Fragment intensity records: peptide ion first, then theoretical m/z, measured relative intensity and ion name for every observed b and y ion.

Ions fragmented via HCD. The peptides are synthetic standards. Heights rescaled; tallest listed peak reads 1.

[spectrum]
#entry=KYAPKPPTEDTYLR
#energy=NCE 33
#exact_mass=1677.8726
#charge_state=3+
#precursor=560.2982
      No.       m/z intensité attribution
=======================================
        1   175.119      0.07        y1
        2   288.203      0.01        y2
        3   292.166      0.03        b2
        4   343.205      0.04    b6(2+)
        5   363.203      0.04        b3
        6   442.255      0.01    b8(2+)
        7   451.266      0.02        y3
        8   497.746      0.08    y8(2+)
        9   546.272      1.00    y9(2+)
       10   552.314      0.10        y4
       11   588.350      0.03        b5
       12   610.320      0.07   y10(2+)
       13   658.846      0.12   y11(2+)
       14   667.341      0.07        y5
       15   694.364      0.15   y12(2+)
       16   775.896      0.17   y13(2+)
       17   796.384      0.07        y6
       18   897.431      0.08        y7
       19   994.484      0.20        y8
       20  1091.537      0.53        y9
       21  1219.632      0.02       y10
       22  1316.684      0.02       y11

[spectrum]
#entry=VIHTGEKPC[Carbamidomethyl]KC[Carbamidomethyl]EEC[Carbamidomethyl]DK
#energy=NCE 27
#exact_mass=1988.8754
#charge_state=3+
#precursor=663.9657
      No.       m/z intensité attribution
=======================================
        1   147.113      0.10        y1
        2   213.160      0.12        b2
        3   350.219      0.36        b3
        4   451.266      0.08        b4
        5   575.805      0.06   b10(2+)
        6   613.236      0.12    y9(2+)
        7   677.283      0.20   y10(2+)
        8   770.315      0.32   y12(2+)
        9   820.839      1.00   y13(2+)
       10   840.286      0.06        y6
       11   889.369      0.91   y14(2+)
       12   922.392      0.10   b15(2+)
       13   945.911      0.07   y15(2+)
       14  1225.465      0.16        y9

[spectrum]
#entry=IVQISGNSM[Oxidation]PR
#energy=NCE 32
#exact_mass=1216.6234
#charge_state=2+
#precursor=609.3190
      No.       m/z intensité attribution
=======================================
        1   213.160      0.37        b2
        2   272.172      0.17        y2
        3   310.645      0.01    y5(2+)
        4   339.155      0.01    y6(2+)
        5   341.218      0.73        b3
        6   382.671      0.05    y7(2+)
        7   419.207      0.05        y3
        8   439.213      0.01    y8(2+)
        9   454.302      0.04        b4
       10   503.243      0.03    y9(2+)
       11   506.239      0.13        y4
       12   541.334      0.01        b5
       13   552.777      0.01   y10(2+)
       14   620.282      0.09        y5
       15   677.304      0.33        y6
       16   764.336      1.00        y7
       17   799.431      0.01        b8
       18   877.420      0.54        y8
       19  1005.478      0.29        y9
       20  1104.547      0.02       y10

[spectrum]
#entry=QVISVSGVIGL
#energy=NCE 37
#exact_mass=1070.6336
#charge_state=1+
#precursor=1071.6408
      No.       m/z intensité attribution
=======================================
        1   189.123      0.04        y2
        2   228.134      1.00        b2
        3   302.207      0.07        y3
        4   341.218      0.29        b3
        5   428.250      0.18        b4
        6   527.319      0.05        b5
        7   671.372      0.07        b7

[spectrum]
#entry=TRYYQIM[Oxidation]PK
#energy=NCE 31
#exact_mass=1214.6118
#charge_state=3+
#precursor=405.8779
      No.       m/z intensité attribution
=======================================
        1   147.113      0.19        y1
        2   244.166      1.00        y2
        3   252.646      0.01    y4(2+)
        4   258.156      0.73        b2
        5   391.201      0.35        y3
        6   421.219      0.75        b3
        7   504.285      0.42        y4
        8   557.789      0.01    y8(2+)
        9   584.283      0.47        b4
       10   632.344      0.11        y5
       11   712.341      0.20        b5
       12   825.425      0.01        b6

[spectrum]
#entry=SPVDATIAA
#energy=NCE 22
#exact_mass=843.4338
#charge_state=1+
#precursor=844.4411
      No.       m/z intensité attribution
=======================================
        1   185.092      0.01        b2
        2   274.176      0.01        y3
        3   284.160      0.03        b3
        4   375.224      0.01        y4
        5   399.187      0.11        b4
        6   446.261      0.02        y5
        7   470.225      0.31        b5
        8   561.288      0.04        y6
        9   571.272      0.61        b6
       10   660.356      0.01        y7
       11   684.356      1.00        b7
       12   755.393      0.75        b8
       13   757.409      0.01        y8

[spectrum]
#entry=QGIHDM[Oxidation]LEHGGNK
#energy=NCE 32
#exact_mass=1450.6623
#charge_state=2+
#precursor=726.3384
      No.       m/z intensité attribution
=======================================
        1   147.113      0.22        y1
        2   186.087      0.28        b2
        3   299.171      0.33        b3
        4   318.177      0.28        y3
        5   375.199      1.00        y4
        6   436.230      0.17        b4
        7   512.258      0.74        y5
        8   577.256      0.85   y10(2+)
        9   633.798      0.16   y11(2+)
       10   641.300      0.23        y6
       11   653.286      0.28   b12(2+)
       12   662.309      0.18   y12(2+)
       13   754.384      0.22        y7
       14   901.420      0.21        y8
       15  1016.447      0.57        y9
       16  1153.505      0.29       y10

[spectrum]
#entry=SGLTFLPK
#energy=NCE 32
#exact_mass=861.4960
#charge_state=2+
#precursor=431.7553
      No.       m/z intensité attribution
=======================================
        1   145.061      0.14        b2
        2   147.113      0.09        y1
        3   244.166      1.00        y2
        4   252.663      0.01    y4(2+)
        5   258.145      0.06        b3
        6   303.186      0.01    y5(2+)
        7   357.250      0.14        y3
        8   359.193      0.03        b4
        9   359.729      0.01    y6(2+)
       10   504.318      0.13        y4
       11   506.261      0.01        b5
       12   605.366      0.33        y5
       13   619.345      0.01        b6
       14   718.450      0.08        y6
       15   775.471      0.07        y7

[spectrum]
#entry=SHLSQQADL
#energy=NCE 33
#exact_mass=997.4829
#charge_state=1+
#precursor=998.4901
      No.       m/z intensité attribution
=======================================
        1   225.098      1.00        b2
        2   338.182      0.86        b3
        3   425.214      0.24        b4
        4   553.273      0.22        b5
        5   681.331      0.37        b6
        6   752.369      0.21        b7
        7   774.399      0.09        y7
        8   867.396      0.25        b8
        9   911.458      0.12        y8

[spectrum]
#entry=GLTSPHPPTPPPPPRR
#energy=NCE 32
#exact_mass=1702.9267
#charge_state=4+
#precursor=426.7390
      No.       m/z intensité attribution
=======================================
        1   171.113      0.18        b2
        2   175.119      0.17        y1
        3   208.131      0.01    y5(3+)
        4   263.166      0.02    y4(2+)
        5   272.160      0.02        b3
        6   272.833      0.04    y7(3+)
        7   311.693      0.12    y5(2+)
        8   338.866      0.03    y9(3+)
        9   360.219      0.17    y6(2+)
       10   371.217      0.23   y10(3+)
       11   394.208      0.01    b8(2+)
       12   408.746      0.47    y7(2+)
       13   416.904      0.10   y11(3+)
       14   428.273      0.06        y3
       15   449.254      0.05   y12(3+)
       16   459.269      0.09    y8(2+)
       17   478.265      0.08   y13(3+)
       18   507.796      0.18    y9(2+)
       19   511.948      0.03   y14(3+)
       20   525.326      0.16        y4
       21   556.322      1.00   y10(2+)
       22   622.378      0.19        y5
       23   624.852      0.03   y11(2+)
       24   673.378      0.03   y12(2+)
       25   719.431      0.10        y6
       26   816.484      0.08        y7
       27   917.532      0.02        y8
       28  1014.584      0.02        y9

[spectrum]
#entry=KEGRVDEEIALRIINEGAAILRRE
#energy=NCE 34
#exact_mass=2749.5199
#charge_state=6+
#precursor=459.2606
      No.       m/z intensité attribution
=======================================
        1   148.060      0.01        y1
        2   258.145      0.01        b2
        3   276.840      0.01    y7(3+)
        4   285.672      0.01    b5(2+)
        5   287.177      0.09    y4(2+)
        6   295.847      0.01    y8(3+)
        7   304.162      0.03        y2
        8   343.185      0.16    b6(2+)
        9   343.719      0.21    y5(2+)
       10   379.238      1.00    y6(2+)
       11   407.706      0.22    b7(2+)
       12   414.756      0.62    y7(2+)
       13   443.267      0.95    y8(2+)
       14   460.263      0.05        y3
       15   466.256      0.34   b12(3+)
       16   471.267      0.01        b4
       17   472.228      0.71    b8(2+)
       18   503.951      0.18   b13(3+)
       19   504.299      0.17   y13(3+)
       20   507.788      0.21    y9(2+)
       21   528.770      0.23    b9(2+)
       22   541.646      0.17   b14(3+)
       23   541.993      0.47   y14(3+)
       24   564.288      0.06   b10(2+)
       25   564.810      0.10   y10(2+)
       26   565.672      0.78   y15(3+)
       27   573.347      0.01        y4
       28   579.660      0.23   b15(3+)
       29   603.367      0.05   y16(3+)
       30   620.830      0.01   b11(2+)
       31   621.352      0.04   y11(2+)
       32   622.674      0.02   b16(3+)
       33   677.894      0.05   y12(2+)
       34   685.363      0.03        b6
       35   698.881      0.05   b12(2+)
       36   755.423      0.05   b13(2+)
       37   811.965      0.04   b14(2+)
       38   812.486      0.04   y14(2+)
       39   814.405      0.02        b7
       40   868.496      0.02   b23(3+)
       41   868.986      0.02   b15(2+)
       42   943.448      0.06        b8